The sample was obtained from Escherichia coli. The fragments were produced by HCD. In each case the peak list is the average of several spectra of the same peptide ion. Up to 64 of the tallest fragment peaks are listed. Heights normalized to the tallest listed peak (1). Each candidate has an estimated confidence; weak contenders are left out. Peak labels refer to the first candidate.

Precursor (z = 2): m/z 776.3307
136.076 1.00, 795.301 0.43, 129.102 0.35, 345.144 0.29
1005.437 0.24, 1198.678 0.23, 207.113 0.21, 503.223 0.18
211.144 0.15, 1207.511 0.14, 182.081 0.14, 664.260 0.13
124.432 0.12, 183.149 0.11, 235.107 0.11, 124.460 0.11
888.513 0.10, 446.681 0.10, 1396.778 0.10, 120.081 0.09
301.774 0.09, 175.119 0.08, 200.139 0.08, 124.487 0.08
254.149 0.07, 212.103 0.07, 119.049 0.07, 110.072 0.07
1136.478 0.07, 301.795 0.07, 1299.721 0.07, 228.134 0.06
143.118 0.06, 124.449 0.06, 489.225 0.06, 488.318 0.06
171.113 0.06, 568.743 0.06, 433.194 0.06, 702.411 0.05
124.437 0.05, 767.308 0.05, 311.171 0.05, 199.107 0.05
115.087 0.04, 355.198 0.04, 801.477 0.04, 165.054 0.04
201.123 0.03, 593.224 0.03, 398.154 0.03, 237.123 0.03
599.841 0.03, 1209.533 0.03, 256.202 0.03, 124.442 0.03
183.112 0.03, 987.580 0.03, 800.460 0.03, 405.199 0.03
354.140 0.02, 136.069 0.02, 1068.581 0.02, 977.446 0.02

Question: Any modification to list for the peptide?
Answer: Yes, it has carbamidomethylation on C5.

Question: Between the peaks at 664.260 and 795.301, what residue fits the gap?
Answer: Spacing 131.041 -> methionine (M), residue mass 131.040.

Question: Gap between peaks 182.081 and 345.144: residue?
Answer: Observed 163.063, residue mass 163.063, matched to tyrosine (Y).

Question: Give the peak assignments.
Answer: y1 at 182.081 | y2 at 345.144 | b4 at 433.194 | b5 at 593.224 | b6 at 664.260 | b7 at 795.301 | b7 2+ at 398.154 | b8 2+ at 446.681 | b9 at 1005.437 | b9 2+ at 503.223 | b10 at 1136.478 | b10 2+ at 568.743 | b11 at 1207.511 | a4 at 405.199 | a7 at 767.308 | a9 at 977.446 | internal PL-CO at 183.149 | internal AY-CO at 207.113 | internal PL at 211.144 | internal AY at 235.107 | H immonium at 110.072 | Y immonium at 136.076

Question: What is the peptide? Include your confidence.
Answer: TGHHC[Carbamidomethyl]AMPLMAYY (0.99)

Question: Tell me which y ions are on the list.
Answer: y1 and y2.

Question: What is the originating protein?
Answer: Cysteine desulfurase (sufS, P77444), residues 360 to 372.